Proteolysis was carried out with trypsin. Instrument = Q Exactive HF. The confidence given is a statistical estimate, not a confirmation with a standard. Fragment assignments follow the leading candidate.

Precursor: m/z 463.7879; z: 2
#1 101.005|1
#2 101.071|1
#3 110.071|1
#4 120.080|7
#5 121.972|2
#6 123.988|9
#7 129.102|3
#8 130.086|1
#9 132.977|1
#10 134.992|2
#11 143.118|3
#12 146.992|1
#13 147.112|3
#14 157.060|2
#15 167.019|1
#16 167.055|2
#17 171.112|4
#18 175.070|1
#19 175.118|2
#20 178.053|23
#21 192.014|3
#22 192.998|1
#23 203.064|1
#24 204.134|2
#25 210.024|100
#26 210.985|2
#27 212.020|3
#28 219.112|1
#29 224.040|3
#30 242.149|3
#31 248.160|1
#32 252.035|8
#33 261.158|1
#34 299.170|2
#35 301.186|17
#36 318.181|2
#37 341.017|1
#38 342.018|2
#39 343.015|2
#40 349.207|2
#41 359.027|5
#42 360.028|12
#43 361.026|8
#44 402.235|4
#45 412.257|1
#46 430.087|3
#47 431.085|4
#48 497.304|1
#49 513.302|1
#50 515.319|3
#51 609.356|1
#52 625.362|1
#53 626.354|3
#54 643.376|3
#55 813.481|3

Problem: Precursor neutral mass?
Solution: 925.561 Da, from (m/z − 1.00728) × 2.

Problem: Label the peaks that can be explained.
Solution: 301.186 (y3), 171.112 (b2), 402.235 (y4), 813.481 (y8), 129.102 (y1-H2O), 147.112 (y1), 643.376 (y6), 515.319 (y5), 143.118 (a2), 626.354 (y6-NH3), 204.134 (y2), 130.086 (y1-NH3), 497.304 (y5-H2O), 625.362 (y6-H2O), 609.356 (b6-NH3), 101.071 (Q immonium), 412.257 (b4)

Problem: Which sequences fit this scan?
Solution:
#1 LGLQLTPGK (prob. 0.99)